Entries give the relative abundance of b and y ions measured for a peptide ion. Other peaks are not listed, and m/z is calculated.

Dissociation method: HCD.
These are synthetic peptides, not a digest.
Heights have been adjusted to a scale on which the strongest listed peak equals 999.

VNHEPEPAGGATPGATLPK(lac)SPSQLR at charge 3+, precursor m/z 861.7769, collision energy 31
175.119 244 y1
214.119 28 b2
252.150 8 y4²⁺
288.203 13 y2
351.178 63 b3
416.262 4 y3
437.706 13 b8²⁺
480.220 204 b4
492.777 322 y8²⁺
494.728 14 b10²⁺
530.246 26 b11²⁺
549.319 36 y9²⁺
577.273 34 b5
580.770 49 b12²⁺
600.346 94 y5
629.297 31 b13²⁺
635.362 31 y11²⁺
657.807 28 b14²⁺
687.378 74 y6
693.326 27 b15²⁺
706.315 76 b6
712.399 84 y13²⁺
874.405 7 b8
887.495 49 y7
931.427 44 b9
948.976 9 b19²⁺
984.547 999 y8
992.492 5 b20²⁺
1059.485 47 b11
1084.535 17 b22²⁺
1097.631 71 y9
1160.533 137 b12
1198.679 113 y10
1269.716 18 y11
1326.738 11 y12
1385.644 47 b15
1423.790 80 y13
1599.776 4 b17

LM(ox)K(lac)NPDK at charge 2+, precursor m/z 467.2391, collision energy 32
147.113 433 y1
261.127 165 b2
262.140 86 y2
337.179 23 y5²⁺
359.193 524 y3
410.697 129 y6²⁺
461.243 84 b3
473.235 159 y4
575.286 104 b4
672.339 23 b5
673.352 999 y5
787.365 32 b6
820.387 420 y6

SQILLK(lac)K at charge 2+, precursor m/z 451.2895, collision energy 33
147.113 212 y1
216.098 737 b2
329.182 158 b3
343.744 32 y5²⁺
442.266 42 b4
460.313 632 y3
573.397 999 y4
686.481 422 y5
814.540 128 y6

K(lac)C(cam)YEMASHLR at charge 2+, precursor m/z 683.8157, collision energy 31
175.119 999 y1
288.203 207 y2
503.742 15 y8²⁺
512.294 605 y4
583.331 410 y5
583.758 62 y9²⁺
714.372 366 y6
784.300 25 b5
1006.477 815 y8

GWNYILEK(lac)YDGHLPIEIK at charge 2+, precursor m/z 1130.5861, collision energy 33
147.113 152 y1
244.108 599 b2
260.197 199 y2
358.151 804 b3
389.239 119 y3
502.324 50 y4
521.214 382 b4
599.376 999 y5
634.298 117 b5
712.460 238 y6
747.382 43 b6
757.398 13 y12²⁺
831.402 25 b13²⁺
849.519 57 y7
876.425 29 b7
906.541 228 y8
1021.568 161 y9
1076.541 40 b8
1184.631 245 y10
1384.747 173 y11
1513.790 182 y12
1548.712 53 b12
1626.874 241 y13
1661.796 49 b13
1739.958 97 y14

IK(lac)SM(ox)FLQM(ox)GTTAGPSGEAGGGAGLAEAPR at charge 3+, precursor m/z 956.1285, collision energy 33
175.119 291 y1
201.123 47 b3²⁺
272.172 313 y2
314.207 249 b2
343.209 240 y3
401.239 93 b3
404.717 71 b6²⁺
472.251 131 y4
542.264 126 b8²⁺
543.289 286 y5
548.275 65 b4
570.775 47 b9²⁺
650.318 49 y15²⁺
656.373 51 y6
695.343 154 b5
698.844 208 y16²⁺
713.394 431 y7
727.355 131 y17²⁺
784.431 110 y8
808.427 120 b6
841.453 278 y9
898.474 377 y10
936.486 69 b7
955.496 999 y11
1026.533 842 y12
1083.521 75 b8
1155.575 290 y13
1212.597 318 y14
1299.629 183 y15
1396.682 434 y16
1453.703 506 y17
1524.740 173 y18

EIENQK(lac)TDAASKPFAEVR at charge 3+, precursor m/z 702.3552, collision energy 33
175.119 122 y1
243.134 126 b2
274.187 231 y2
311.171 17 y5²⁺
359.698 88 y6²⁺
372.177 26 b3
403.230 33 y3
423.745 21 y7²⁺
467.261 20 y8²⁺
474.267 72 y4
486.219 14 b4
502.780 40 y9²⁺
538.298 131 y10²⁺
595.812 128 y11²⁺
614.278 15 b5
621.336 59 y5
630.291 8 b11²⁺
646.336 332 y12²⁺
718.388 999 y6
746.394 297 y13²⁺
810.423 60 y14²⁺
816.399 12 b14²⁺
846.483 114 y7
867.444 152 y15²⁺
915.442 12 b7
931.966 160 y16²⁺
933.515 249 y8
1004.552 162 y9
1075.589 166 y10
1190.616 175 y11
1291.664 214 y12
1491.780 50 y13